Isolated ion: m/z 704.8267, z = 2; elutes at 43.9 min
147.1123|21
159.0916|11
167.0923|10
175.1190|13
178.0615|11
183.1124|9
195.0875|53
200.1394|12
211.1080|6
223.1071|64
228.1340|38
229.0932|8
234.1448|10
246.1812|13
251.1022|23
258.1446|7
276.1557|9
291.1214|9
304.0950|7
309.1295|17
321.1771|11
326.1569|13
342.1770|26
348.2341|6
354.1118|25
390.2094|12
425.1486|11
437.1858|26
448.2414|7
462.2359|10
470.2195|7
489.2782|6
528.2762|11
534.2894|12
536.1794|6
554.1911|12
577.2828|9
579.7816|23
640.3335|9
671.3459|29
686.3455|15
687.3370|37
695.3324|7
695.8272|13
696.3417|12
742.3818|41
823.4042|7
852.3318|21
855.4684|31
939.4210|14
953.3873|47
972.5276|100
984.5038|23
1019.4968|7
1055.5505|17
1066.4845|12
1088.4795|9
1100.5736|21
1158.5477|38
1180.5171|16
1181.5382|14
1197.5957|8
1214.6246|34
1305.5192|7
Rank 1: SYCAEIAHNVSSK [99%]
Molecular formula: C59H93N17O21S | Monoisotopic mass: 1407.6453 Da | Explained intensity: 37% | Bonds covered: 10 of 12 | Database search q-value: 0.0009
Annotation:
147.1123: y1
223.1071: a2
234.1448: y2
251.1022: b2
304.0950: internal-CAE
321.1771: y3
354.1118: b3
425.1486: b4
528.2762: y10^2
534.2894: y5
536.1794: b5-H2O
554.1911: b5
579.7816: y11^2
671.3459: y6
695.8272: prec-H2O^2
742.3818: y7
855.4684: y8
984.5038: y9
1055.5505: y10
1088.4795: b10
1158.5477: y11

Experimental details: Sample origin: Cricetulus griseus. Sample details: strain: CHO-K1 (monoclonal antibody producing); material: cells; medium: SFM-II; treatment: 37 °C (no shift). Peptides were produced with trypsin as the protease. Note that the data were acquired on Orbitrap Eclipse with HCD fragmentation.